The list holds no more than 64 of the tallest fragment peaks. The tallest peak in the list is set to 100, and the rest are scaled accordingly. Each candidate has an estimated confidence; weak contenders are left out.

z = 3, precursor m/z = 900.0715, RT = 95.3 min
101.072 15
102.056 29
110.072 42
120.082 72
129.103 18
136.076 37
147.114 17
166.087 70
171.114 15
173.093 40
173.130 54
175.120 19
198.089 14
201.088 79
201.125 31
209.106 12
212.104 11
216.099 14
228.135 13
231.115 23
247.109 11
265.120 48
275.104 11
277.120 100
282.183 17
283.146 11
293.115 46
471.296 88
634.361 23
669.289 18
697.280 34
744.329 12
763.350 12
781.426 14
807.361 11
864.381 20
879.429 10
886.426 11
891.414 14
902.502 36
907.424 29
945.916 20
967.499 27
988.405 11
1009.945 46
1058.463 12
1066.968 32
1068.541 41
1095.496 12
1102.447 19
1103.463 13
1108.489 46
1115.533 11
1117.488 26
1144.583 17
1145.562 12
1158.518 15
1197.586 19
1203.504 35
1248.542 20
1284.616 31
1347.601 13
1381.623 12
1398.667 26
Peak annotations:
immonium Q: 101.072
immonium E: 102.056
immonium H: 110.072
immonium F: 120.082
immonium Y: 136.076
y1: 166.087
internal VA: 171.114
internal AE-CO: 173.093
a2: 173.130
internal NT-H2O: 198.089
internal AE: 201.088
b2: 201.125
internal NT: 216.099
y2-H2O: 277.120
a6: 669.289
b6: 697.280
b14 2+: 807.361
b15 2+: 864.381
a8: 879.429
b8: 907.424
b16 2+: 945.916
b17 2+: 1009.945
b18-NH3 2+: 1058.463
b18 2+: 1066.968
b19-H2O 2+: 1108.489
b19 2+: 1117.488
b20-NH3 2+: 1158.518
b11: 1248.542
b12: 1347.601
Peptide matches:
- TVEDDHPIPEDVHENYQNTVAEF (almost certain)
Chemical formula: C117H168N30O44
Precursor mass error: +3.6 ppm
Bond coverage: 12 of 22
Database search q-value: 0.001
Observed mass: 2697.193 Da
Residues the ladder does not order: T1-V2, E3-H6, P7-I8, P9-D11, H13-E14, V20-E22

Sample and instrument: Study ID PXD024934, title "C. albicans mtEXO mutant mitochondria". The sample material stems from Candida albicans. Sample details: material: isolated mitochondria; extract: FASP trypsin digest. Proteins were cut into peptides with trypsin. Fragmentation by HCD; spectra measured on LTQ Orbitrap Elite.